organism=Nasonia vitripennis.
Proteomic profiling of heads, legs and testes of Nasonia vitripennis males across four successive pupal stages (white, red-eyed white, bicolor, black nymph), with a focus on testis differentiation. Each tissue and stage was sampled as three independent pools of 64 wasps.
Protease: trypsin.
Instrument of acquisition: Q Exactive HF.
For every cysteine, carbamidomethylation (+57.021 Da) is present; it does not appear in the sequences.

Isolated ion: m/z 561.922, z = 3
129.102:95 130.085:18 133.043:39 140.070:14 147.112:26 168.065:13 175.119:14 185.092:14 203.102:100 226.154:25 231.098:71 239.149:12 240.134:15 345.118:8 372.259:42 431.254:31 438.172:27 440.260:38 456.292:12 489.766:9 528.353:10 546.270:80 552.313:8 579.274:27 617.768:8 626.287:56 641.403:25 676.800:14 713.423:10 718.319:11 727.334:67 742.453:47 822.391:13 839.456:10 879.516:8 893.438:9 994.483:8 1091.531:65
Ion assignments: y1 +R (175.119), y5 (579.274), y7 +DK (822.391), y8 +A (893.438), y9 +T (994.483), y10 +P (1091.531), y10++ (546.270), y11++ +C (626.287), y13++ +TT (727.334), b2 +TE (231.098), y11-NH3++ (617.768), y13-H2O++ (718.319), a2 (203.102), C(cam) immonium (133.043)
Likeliest peptide: TETTCPTADKTESSR, probability 0.99
Modified residues: only the fixed ones
Formula: C65H110N20O30S
Monoisotopic mass: 1682.7417 Da
Cleavages seen: 8 of 14
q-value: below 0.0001
Protein match: Alpha-taxilin (100122664, A0A7M7M1W5)
Neutral mass: 1682.744 Da
Order taken from the database: T1-E2, D9-K10, T11-S14